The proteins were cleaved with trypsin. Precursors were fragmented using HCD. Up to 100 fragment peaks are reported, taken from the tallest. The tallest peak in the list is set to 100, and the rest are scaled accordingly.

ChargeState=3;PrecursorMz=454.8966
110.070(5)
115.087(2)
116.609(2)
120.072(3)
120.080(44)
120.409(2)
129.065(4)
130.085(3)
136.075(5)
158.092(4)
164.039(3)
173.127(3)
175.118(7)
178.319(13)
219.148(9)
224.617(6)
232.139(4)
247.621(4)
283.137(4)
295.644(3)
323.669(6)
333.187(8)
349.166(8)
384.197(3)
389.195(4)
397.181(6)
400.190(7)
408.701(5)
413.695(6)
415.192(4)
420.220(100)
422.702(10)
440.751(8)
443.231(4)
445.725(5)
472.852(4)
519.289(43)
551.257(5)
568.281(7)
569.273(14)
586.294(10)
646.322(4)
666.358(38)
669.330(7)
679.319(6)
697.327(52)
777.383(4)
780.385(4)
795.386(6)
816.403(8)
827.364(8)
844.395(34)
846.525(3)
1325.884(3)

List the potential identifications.
- EREPGQFVSTGR 99%

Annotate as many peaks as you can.
120.08 F immonium, 158.09 y1-NH3, 175.12 y1, 232.14 y2, 247.62 b4-H2O++, 333.19 y3, 349.17 b6++, 389.20 y7-NH3++, 397.18 b3-H2O, 413.70 b7-H2O++, 415.19 b3, 420.22 y4, 422.70 b7++, 519.29 y5, 551.26 b5-H2O, 569.27 b5, 666.36 y6, 669.33 a6, 679.32 b6-H2O, 697.33 b6, 777.38 y7-NH3, 816.40 a7, 827.36 b7-NH3, 844.40 b7

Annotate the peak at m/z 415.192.
m/z 415.192 is b3: the first 3 residues (ERE), charge 1+.

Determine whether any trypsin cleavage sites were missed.
1 skipped, after R2.

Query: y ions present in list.
y1, y2, y3, y4, y5 and y6.